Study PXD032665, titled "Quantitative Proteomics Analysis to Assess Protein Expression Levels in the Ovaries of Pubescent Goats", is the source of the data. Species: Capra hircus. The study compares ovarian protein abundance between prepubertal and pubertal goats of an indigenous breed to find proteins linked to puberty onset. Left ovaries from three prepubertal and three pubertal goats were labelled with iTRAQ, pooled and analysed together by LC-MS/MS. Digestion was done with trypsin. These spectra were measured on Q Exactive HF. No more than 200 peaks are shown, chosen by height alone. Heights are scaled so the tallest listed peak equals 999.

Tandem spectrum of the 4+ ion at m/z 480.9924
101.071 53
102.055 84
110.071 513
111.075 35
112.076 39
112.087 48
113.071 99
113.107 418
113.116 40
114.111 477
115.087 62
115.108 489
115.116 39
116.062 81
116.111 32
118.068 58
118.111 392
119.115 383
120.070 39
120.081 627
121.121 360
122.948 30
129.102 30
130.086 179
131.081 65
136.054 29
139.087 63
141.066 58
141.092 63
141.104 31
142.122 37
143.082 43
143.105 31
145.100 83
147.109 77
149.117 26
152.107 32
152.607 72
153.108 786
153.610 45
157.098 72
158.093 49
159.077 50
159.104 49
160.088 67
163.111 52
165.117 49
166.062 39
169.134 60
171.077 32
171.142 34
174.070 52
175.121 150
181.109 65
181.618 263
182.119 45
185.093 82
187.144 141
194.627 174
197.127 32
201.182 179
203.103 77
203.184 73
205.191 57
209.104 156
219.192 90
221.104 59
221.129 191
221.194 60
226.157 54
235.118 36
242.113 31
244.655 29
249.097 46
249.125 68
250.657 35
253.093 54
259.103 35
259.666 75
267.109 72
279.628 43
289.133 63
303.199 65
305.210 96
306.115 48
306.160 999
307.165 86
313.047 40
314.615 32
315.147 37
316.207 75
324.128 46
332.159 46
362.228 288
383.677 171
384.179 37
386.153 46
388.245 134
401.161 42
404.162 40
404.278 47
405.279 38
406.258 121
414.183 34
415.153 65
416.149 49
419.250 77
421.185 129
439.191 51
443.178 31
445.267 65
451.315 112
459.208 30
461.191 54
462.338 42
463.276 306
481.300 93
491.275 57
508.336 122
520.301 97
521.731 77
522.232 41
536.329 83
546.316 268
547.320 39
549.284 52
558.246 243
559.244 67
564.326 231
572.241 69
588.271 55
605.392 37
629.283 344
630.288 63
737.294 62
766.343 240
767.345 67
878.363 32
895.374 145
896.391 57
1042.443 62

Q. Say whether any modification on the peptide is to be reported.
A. Yes, the peptide has an iTRAQ 8-plex tag on the N-terminus and deamidation on N12.

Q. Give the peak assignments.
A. 175.121 = y1 +R; 306.160 = y2 +M; 421.185 = y3 +N[Deamidated]; 558.246 = y4 +H; 279.628 = y4^2; 629.283 = y5 +A; 315.147 = y5^2; 766.343 = y6 +H; 383.677 = y6^2; 895.374 = y7 +E; 1042.443 = y8 +F; 521.731 = y8^2; 406.258 = b1 +[iTRAQ8plex]-T; 463.276 = b2 +G; 564.326 = b3 +T; 158.093 = y1-NH3; 289.133 = y2-NH3; 404.162 = y3-NH3; 878.363 = y7-NH3; 439.191 = y7-H2O^2; 445.267 = b2-H2O; 546.316 = b3-H2O; 536.329 = a3; 131.081 = internal GT-CO; 141.066 = internal GT-H2O; 159.077 = internal GT; 181.109 = internal HA-CO; 185.093 = internal TT-H2O; 203.103 = internal TT; 209.104 = internal HA; 221.129 = internal TF-CO; 249.097 = internal EH-H2O; 249.125 = internal TF; 253.093 = internal HN[Deamidated]; 267.109 = internal EH; 324.128 = internal AHN[Deamidated]; 461.191 = internal HAHN[Deamidated]; 102.055 = imm E; 110.071 = imm H; 112.087 = imm R-NH3; 305.210 = whole tag; 113.107 = reporter ion; 113.116 = reporter ion; 114.111 = reporter ion; 115.108 = reporter ion; 115.116 = reporter ion; 116.111 = reporter ion; 118.111 = reporter ion; 119.115 = reporter ion; 121.121 = reporter ion; 111.075 = imm H isotope; 307.165 = y2 isotope; 384.179 = y6^2 isotope; 522.232 = y8^2 isotope; 547.320 = b3-H2O isotope; 559.244 = y4 isotope; 630.288 = y5 isotope; 767.345 = y6 isotope

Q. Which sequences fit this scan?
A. {"[iTRAQ8plex]-TGTITTFEHAHN[Deamidated]MR": "secure, 99%"}

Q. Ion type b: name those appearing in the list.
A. b1, b2 and b3.

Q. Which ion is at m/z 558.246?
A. m/z 558.246: y4, the last 4 residues (HNMR), charge 1+.

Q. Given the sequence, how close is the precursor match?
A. Calc. m/z 480.9939, error -3.2 ppm.